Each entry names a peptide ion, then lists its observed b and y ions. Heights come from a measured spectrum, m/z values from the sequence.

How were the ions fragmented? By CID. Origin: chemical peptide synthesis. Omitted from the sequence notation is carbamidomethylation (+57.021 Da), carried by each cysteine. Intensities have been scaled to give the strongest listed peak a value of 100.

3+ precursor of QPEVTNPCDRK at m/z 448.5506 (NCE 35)
mass_to_charge:147.113 height:1 assignment:y1
mass_to_charge:152.111 height:3 assignment:y2(2+)
mass_to_charge:226.119 height:1 assignment:b2
mass_to_charge:289.639 height:1 assignment:y4(2+)
mass_to_charge:303.214 height:18 assignment:y2
mass_to_charge:338.166 height:98 assignment:y5(2+)
mass_to_charge:355.161 height:1 assignment:b3
mass_to_charge:395.187 height:34 assignment:y6(2+)
mass_to_charge:445.711 height:11 assignment:y7(2+)
mass_to_charge:495.245 height:53 assignment:y8(2+)
mass_to_charge:559.767 height:100 assignment:y9(2+)
mass_to_charge:578.271 height:2 assignment:y4
mass_to_charge:599.269 height:2 assignment:b10(2+)
mass_to_charge:608.293 height:1 assignment:y10(2+)
mass_to_charge:669.320 height:1 assignment:b6
mass_to_charge:675.324 height:53 assignment:y5
mass_to_charge:1041.431 height:1 assignment:b9

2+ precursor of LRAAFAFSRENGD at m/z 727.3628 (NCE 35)
mass_to_charge:270.192 height:17 assignment:b2
mass_to_charge:305.109 height:1 assignment:y3
mass_to_charge:339.146 height:5 assignment:y6(2+)
mass_to_charge:341.230 height:7 assignment:b3
mass_to_charge:389.224 height:2 assignment:b7(2+)
mass_to_charge:412.267 height:8 assignment:b4
mass_to_charge:434.152 height:4 assignment:y4
mass_to_charge:448.199 height:4 assignment:y8(2+)
mass_to_charge:510.791 height:25 assignment:b9(2+)
mass_to_charge:557.252 height:10 assignment:y10(2+)
mass_to_charge:559.335 height:19 assignment:b5
mass_to_charge:575.312 height:47 assignment:b10(2+)
mass_to_charge:590.253 height:13 assignment:y5
mass_to_charge:592.770 height:3 assignment:y11(2+)
mass_to_charge:630.372 height:34 assignment:b6
mass_to_charge:632.333 height:17 assignment:b11(2+)
mass_to_charge:660.844 height:100 assignment:b12(2+)
mass_to_charge:677.285 height:35 assignment:y6
mass_to_charge:777.441 height:45 assignment:b7
mass_to_charge:824.353 height:36 assignment:y7
mass_to_charge:864.473 height:25 assignment:b8
mass_to_charge:895.390 height:65 assignment:y8
mass_to_charge:1020.574 height:2 assignment:b9
mass_to_charge:1042.459 height:45 assignment:y9
mass_to_charge:1113.496 height:26 assignment:y10
mass_to_charge:1149.616 height:2 assignment:b10
mass_to_charge:1184.533 height:96 assignment:y11

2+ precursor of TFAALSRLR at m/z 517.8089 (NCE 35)
mass_to_charge:175.119 height:53 assignment:y1
mass_to_charge:249.123 height:91 assignment:b2
mass_to_charge:266.172 height:3 assignment:y4(2+)
mass_to_charge:288.203 height:26 assignment:y2
mass_to_charge:320.160 height:76 assignment:b3
mass_to_charge:322.714 height:6 assignment:y5(2+)
mass_to_charge:358.232 height:27 assignment:y6(2+)
mass_to_charge:374.211 height:6 assignment:b7(2+)
mass_to_charge:391.198 height:32 assignment:b4
mass_to_charge:393.751 height:58 assignment:y7(2+)
mass_to_charge:430.753 height:2 assignment:b8(2+)
mass_to_charge:444.304 height:14 assignment:y3
mass_to_charge:467.285 height:27 assignment:y8(2+)
mass_to_charge:504.282 height:9 assignment:b5
mass_to_charge:531.336 height:45 assignment:y4
mass_to_charge:591.314 height:2 assignment:b6
mass_to_charge:644.420 height:38 assignment:y5
mass_to_charge:715.457 height:32 assignment:y6
mass_to_charge:747.415 height:54 assignment:b7
mass_to_charge:786.494 height:57 assignment:y7
mass_to_charge:860.499 height:100 assignment:b8
mass_to_charge:933.563 height:1 assignment:y8

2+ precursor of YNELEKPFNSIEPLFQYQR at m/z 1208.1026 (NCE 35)
mass_to_charge:407.156 height:2 assignment:b3
mass_to_charge:466.241 height:2 assignment:y3
mass_to_charge:520.240 height:2 assignment:b4
mass_to_charge:568.275 height:1 assignment:b9(2+)
mass_to_charge:594.299 height:3 assignment:y4
mass_to_charge:597.319 height:1 assignment:y9(2+)
mass_to_charge:611.791 height:1 assignment:b10(2+)
mass_to_charge:649.283 height:5 assignment:b5
mass_to_charge:668.333 height:1 assignment:b11(2+)
mass_to_charge:697.857 height:1 assignment:y11(2+)
mass_to_charge:732.854 height:1 assignment:b12(2+)
mass_to_charge:741.368 height:4 assignment:y5
mass_to_charge:771.391 height:1 assignment:y12(2+)
mass_to_charge:777.378 height:2 assignment:b6
mass_to_charge:781.380 height:1 assignment:b13(2+)
mass_to_charge:819.917 height:1 assignment:y13(2+)
mass_to_charge:854.452 height:1 assignment:y6
mass_to_charge:883.965 height:11 assignment:y14(2+)
mass_to_charge:911.457 height:1 assignment:b15(2+)
mass_to_charge:948.486 height:2 assignment:y15(2+)
mass_to_charge:951.505 height:35 assignment:y7
mass_to_charge:975.486 height:1 assignment:b16(2+)
mass_to_charge:1005.028 height:4 assignment:y16(2+)
mass_to_charge:1021.499 height:2 assignment:b8
mass_to_charge:1057.017 height:1 assignment:b17(2+)
mass_to_charge:1069.549 height:3 assignment:y17(2+)
mass_to_charge:1080.547 height:14 assignment:y8
mass_to_charge:1121.047 height:1 assignment:b18(2+)
mass_to_charge:1126.571 height:1 assignment:y18(2+)
mass_to_charge:1135.542 height:3 assignment:b9
mass_to_charge:1193.631 height:5 assignment:y9
mass_to_charge:1222.574 height:1 assignment:b10
mass_to_charge:1280.663 height:9 assignment:y10
mass_to_charge:1335.658 height:4 assignment:b11
mass_to_charge:1394.706 height:7 assignment:y11
mass_to_charge:1464.701 height:14 assignment:b12
mass_to_charge:1541.775 height:4 assignment:y12
mass_to_charge:1561.753 height:1 assignment:b13
mass_to_charge:1638.828 height:100 assignment:y13
mass_to_charge:1674.837 height:2 assignment:b14
mass_to_charge:1766.922 height:8 assignment:y14
mass_to_charge:1821.906 height:2 assignment:b15
mass_to_charge:1895.965 height:2 assignment:y15
mass_to_charge:1949.964 height:1 assignment:b16

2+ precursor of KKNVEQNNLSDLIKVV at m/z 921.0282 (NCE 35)
mass_to_charge:257.197 height:1 assignment:b2
mass_to_charge:345.250 height:5 assignment:y3
mass_to_charge:371.240 height:1 assignment:b3
mass_to_charge:458.334 height:2 assignment:y4
mass_to_charge:470.309 height:3 assignment:b4
mass_to_charge:478.251 height:1 assignment:b8(2+)
mass_to_charge:571.418 height:3 assignment:y5
mass_to_charge:578.309 height:1 assignment:b10(2+)
mass_to_charge:599.351 height:3 assignment:b5
mass_to_charge:635.823 height:2 assignment:b11(2+)
mass_to_charge:686.378 height:2 assignment:y12(2+)
mass_to_charge:686.445 height:2 assignment:y6
mass_to_charge:692.365 height:10 assignment:b12(2+)
mass_to_charge:727.410 height:3 assignment:b6
mass_to_charge:748.907 height:26 assignment:b13(2+)
mass_to_charge:773.477 height:1 assignment:y7
mass_to_charge:792.933 height:1 assignment:y14(2+)
mass_to_charge:812.954 height:27 assignment:b14(2+)
mass_to_charge:841.453 height:3 assignment:b7
mass_to_charge:856.981 height:6 assignment:y15(2+)
mass_to_charge:862.489 height:100 assignment:b15(2+)
mass_to_charge:886.561 height:2 assignment:y8
mass_to_charge:955.496 height:3 assignment:b8
mass_to_charge:1000.604 height:2 assignment:y9
mass_to_charge:1068.580 height:3 assignment:b9
mass_to_charge:1114.647 height:2 assignment:y10
mass_to_charge:1155.612 height:3 assignment:b10
mass_to_charge:1242.705 height:3 assignment:y11
mass_to_charge:1270.639 height:9 assignment:b11
mass_to_charge:1371.748 height:3 assignment:y12
mass_to_charge:1383.723 height:4 assignment:b12
mass_to_charge:1470.816 height:1 assignment:y13
mass_to_charge:1496.807 height:11 assignment:b13
mass_to_charge:1584.859 height:2 assignment:y14
mass_to_charge:1624.902 height:1 assignment:b14
mass_to_charge:1712.954 height:1 assignment:y15

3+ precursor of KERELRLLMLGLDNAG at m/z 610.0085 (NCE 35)
mass_to_charge:258.145 height:1 assignment:b2
mass_to_charge:261.119 height:1 assignment:y3
mass_to_charge:272.148 height:1 assignment:b4(2+)
mass_to_charge:328.690 height:1 assignment:b5(2+)
mass_to_charge:376.146 height:1 assignment:y4
mass_to_charge:406.741 height:1 assignment:b6(2+)
mass_to_charge:414.246 height:1 assignment:b3
mass_to_charge:463.283 height:1 assignment:b7(2+)
mass_to_charge:489.230 height:1 assignment:y5
mass_to_charge:519.825 height:2 assignment:b8(2+)
mass_to_charge:543.289 height:1 assignment:b4
mass_to_charge:546.252 height:2 assignment:y6
mass_to_charge:585.345 height:100 assignment:b9(2+)
mass_to_charge:641.887 height:10 assignment:b10(2+)
mass_to_charge:643.368 height:1 assignment:y12(2+)
mass_to_charge:656.373 height:1 assignment:b5
mass_to_charge:659.336 height:1 assignment:y7
mass_to_charge:670.398 height:5 assignment:b11(2+)
mass_to_charge:726.940 height:21 assignment:b12(2+)
mass_to_charge:784.453 height:19 assignment:b13(2+)
mass_to_charge:790.376 height:1 assignment:y8
mass_to_charge:812.474 height:2 assignment:b6
mass_to_charge:841.475 height:42 assignment:b14(2+)
mass_to_charge:850.462 height:1 assignment:y15(2+)
mass_to_charge:876.993 height:1 assignment:b15(2+)
mass_to_charge:903.460 height:3 assignment:y9
mass_to_charge:925.558 height:1 assignment:b7
mass_to_charge:1016.544 height:1 assignment:y10
mass_to_charge:1038.642 height:1 assignment:b8
mass_to_charge:1285.730 height:1 assignment:y12

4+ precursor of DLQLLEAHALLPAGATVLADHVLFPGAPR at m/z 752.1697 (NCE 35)
mass_to_charge:229.118 height:2 assignment:b2
mass_to_charge:249.145 height:13 assignment:y5(2+)
mass_to_charge:272.172 height:2 assignment:y2
mass_to_charge:322.679 height:9 assignment:y6(2+)
mass_to_charge:331.859 height:1 assignment:y9(3+)
mass_to_charge:343.209 height:1 assignment:y3
mass_to_charge:357.177 height:5 assignment:b3
mass_to_charge:370.201 height:1 assignment:y10(3+)
mass_to_charge:379.221 height:1 assignment:y7(2+)
mass_to_charge:400.230 height:7 assignment:y4
mass_to_charge:428.756 height:1 assignment:y8(2+)
mass_to_charge:431.575 height:3 assignment:y12(3+)
mass_to_charge:460.745 height:2 assignment:b8(2+)
mass_to_charge:464.598 height:1 assignment:y13(3+)
mass_to_charge:470.261 height:6 assignment:b4
mass_to_charge:496.264 height:16 assignment:b9(2+)
mass_to_charge:497.283 height:65 assignment:y5
mass_to_charge:497.285 height:65 assignment:y9(2+)
mass_to_charge:498.281 height:19 assignment:y14(3+)
mass_to_charge:540.967 height:3 assignment:y16(3+)
mass_to_charge:552.806 height:32 assignment:b10(2+)
mass_to_charge:554.799 height:6 assignment:y10(2+)
mass_to_charge:564.646 height:3 assignment:y17(3+)
mass_to_charge:583.345 height:7 assignment:b5
mass_to_charge:590.317 height:4 assignment:y11(2+)
mass_to_charge:609.348 height:56 assignment:b11(2+)
mass_to_charge:644.352 height:35 assignment:y6
mass_to_charge:646.859 height:14 assignment:y12(2+)
mass_to_charge:657.874 height:6 assignment:b12(2+)
mass_to_charge:672.386 height:5 assignment:y20(3+)
mass_to_charge:693.393 height:9 assignment:b13(2+)
mass_to_charge:696.393 height:12 assignment:y13(2+)
mass_to_charge:712.388 height:7 assignment:b6
mass_to_charge:717.392 height:4 assignment:b21(3+)
mass_to_charge:721.904 height:7 assignment:b14(2+)
mass_to_charge:741.751 height:3 assignment:y22(3+)
mass_to_charge:757.422 height:10 assignment:b15(2+)
mass_to_charge:757.436 height:10 assignment:y7
mass_to_charge:782.436 height:10 assignment:y15(2+)
mass_to_charge:783.425 height:13 assignment:b7
mass_to_charge:807.946 height:2 assignment:b16(2+)
mass_to_charge:808.445 height:15 assignment:y24(3+)
mass_to_charge:810.946 height:31 assignment:y16(2+)
mass_to_charge:846.465 height:46 assignment:y17(2+)
mass_to_charge:856.504 height:4 assignment:y8
mass_to_charge:857.480 height:4 assignment:b17(2+)
mass_to_charge:869.483 height:12 assignment:b25(3+)
mass_to_charge:883.834 height:46 assignment:y26(3+)
mass_to_charge:914.022 height:13 assignment:b18(2+)
mass_to_charge:926.520 height:1 assignment:y27(3+)
mass_to_charge:949.541 height:5 assignment:b19(2+)
mass_to_charge:964.215 height:12 assignment:y28(3+)
mass_to_charge:991.521 height:28 assignment:b9
mass_to_charge:993.563 height:6 assignment:y9
mass_to_charge:1007.054 height:2 assignment:b20(2+)
mass_to_charge:1008.075 height:3 assignment:y20(2+)
mass_to_charge:1043.594 height:2 assignment:y21(2+)
mass_to_charge:1104.605 height:67 assignment:b10
mass_to_charge:1108.590 height:2 assignment:y10
mass_to_charge:1125.118 height:44 assignment:b22(2+)
mass_to_charge:1147.642 height:1 assignment:y23(2+)
mass_to_charge:1179.627 height:1 assignment:y11
mass_to_charge:1217.689 height:100 assignment:b11
mass_to_charge:1268.705 height:1 assignment:y25(2+)
mass_to_charge:1292.711 height:3 assignment:y12
mass_to_charge:1303.721 height:1 assignment:b25(2+)
mass_to_charge:1314.742 height:1 assignment:b12
mass_to_charge:1325.247 height:1 assignment:y26(2+)
mass_to_charge:1332.231 height:1 assignment:b26(2+)
mass_to_charge:1367.750 height:1 assignment:b27(2+)
mass_to_charge:1385.779 height:1 assignment:b13
mass_to_charge:1389.277 height:1 assignment:y27(2+)
mass_to_charge:1391.779 height:1 assignment:y13
mass_to_charge:1442.800 height:1 assignment:b14
mass_to_charge:1445.819 height:1 assignment:y28(2+)
mass_to_charge:1513.837 height:1 assignment:b15